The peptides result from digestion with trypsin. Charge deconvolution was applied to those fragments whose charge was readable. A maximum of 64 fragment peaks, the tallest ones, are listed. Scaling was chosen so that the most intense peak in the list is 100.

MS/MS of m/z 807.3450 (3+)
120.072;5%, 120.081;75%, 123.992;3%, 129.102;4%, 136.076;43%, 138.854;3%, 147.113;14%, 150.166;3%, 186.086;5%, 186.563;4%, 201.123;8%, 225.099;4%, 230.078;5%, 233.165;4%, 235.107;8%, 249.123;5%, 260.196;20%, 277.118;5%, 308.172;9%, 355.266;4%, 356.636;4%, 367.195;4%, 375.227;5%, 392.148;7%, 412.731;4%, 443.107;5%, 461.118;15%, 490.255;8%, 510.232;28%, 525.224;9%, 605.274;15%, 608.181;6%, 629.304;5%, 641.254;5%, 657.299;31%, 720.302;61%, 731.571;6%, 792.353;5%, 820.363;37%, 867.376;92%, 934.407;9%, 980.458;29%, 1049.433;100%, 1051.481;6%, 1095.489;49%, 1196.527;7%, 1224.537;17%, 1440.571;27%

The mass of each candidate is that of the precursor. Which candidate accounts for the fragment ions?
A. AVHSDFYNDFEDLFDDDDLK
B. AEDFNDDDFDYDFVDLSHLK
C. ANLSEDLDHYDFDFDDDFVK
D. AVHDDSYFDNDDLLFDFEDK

A; AVHSDFYNDFEDLFDDDDLK.

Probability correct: 99%
Peak assignments:
* 120.081 = immonium F
* 129.102 = y1-H2O
* 136.076 = immonium Y
* 147.113 = y1
* 225.099 = internal HS
* 230.078 = internal ND
* 249.123 = internal FE-CO
* 260.196 = y2
* 277.118 = internal FE
* 308.172 = b3
* 375.227 = y3
* 392.148 = internal DFE
* 461.118 = internal DDDD
* 490.255 = y4
* 510.232 = b5
* 525.224 = b9 2+
* 605.274 = y5
* 629.304 = a6
* 657.299 = b6
* 720.302 = y6
* 820.363 = b7
* 867.376 = y7
* 934.407 = b8
* 980.458 = y8
* 1049.433 = b9
* 1095.489 = y9
* 1224.537 = y10
* 1440.571 = b12